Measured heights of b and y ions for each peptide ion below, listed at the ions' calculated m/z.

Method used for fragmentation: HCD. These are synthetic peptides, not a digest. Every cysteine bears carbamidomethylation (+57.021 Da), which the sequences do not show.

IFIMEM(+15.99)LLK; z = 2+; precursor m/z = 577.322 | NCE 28
<pre>
147.113[118] (y1)
260.197[74] (y2)
261.160[765] (b2)
374.244[134] (b3)
447.245[65] (y7++)
520.316[49] (y4)
520.780[31] (y8++)
649.359[135] (y5)
780.399[488] (y6)
893.483[999] (y7)
1040.552[262] (y8)
</pre>

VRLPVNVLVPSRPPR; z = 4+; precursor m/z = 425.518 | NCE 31
<pre>
175.119[105] (y1)
185.134[36] (b3++)
233.660[111] (b4++)
237.142[26] (y6+++)
256.177[117] (b2)
283.195[17] (b5++)
306.682[19] (y5++)
340.216[60] (b6++)
355.209[962] (y6++)
369.261[618] (b3)
389.750[26] (b7++)
404.743[733] (y7++)
461.285[999] (y8++)
466.314[35] (b4)
510.819[419] (y9++)
565.382[300] (b5)
567.841[733] (y10++)
612.358[13] (y5)
617.375[25] (y11++)
679.425[498] (b6)
709.410[217] (y6)
778.493[79] (b7)
808.479[26] (y7)
891.577[16] (b8)
921.563[12] (y8)
</pre>

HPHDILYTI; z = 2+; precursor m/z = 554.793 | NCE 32
<pre>
132.102[455] (y1)
233.150[999] (y2)
235.119[415] (b2)
244.106[62] (b4++)
300.648[292] (b5++)
357.190[233] (b6++)
396.213[34] (y3)
438.722[82] (b7++)
487.205[171] (b4)
489.246[82] (b8++)
600.289[512] (b5)
713.373[870] (b6)
876.436[425] (b7)
977.484[79] (b8)
</pre>

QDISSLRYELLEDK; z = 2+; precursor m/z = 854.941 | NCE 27
<pre>
147.113[379] (y1)
244.093[254] (b2)
262.140[661] (y2)
357.177[124] (b3)
391.182[324] (y3)
504.266[157] (y4)
617.350[110] (y5)
724.375[92] (b12++)
733.398[999] (y12++)
781.888[110] (b13++)
790.912[80] (y13++)
909.456[100] (y7)
963.489[70] (b8)
1092.532[191] (b9)
1205.616[257] (b10)
1265.674[79] (y10)
1318.700[291] (b11)
1352.706[159] (y11)
1447.743[473] (b12)
1465.790[79] (y12)
1562.770[271] (b13)
</pre>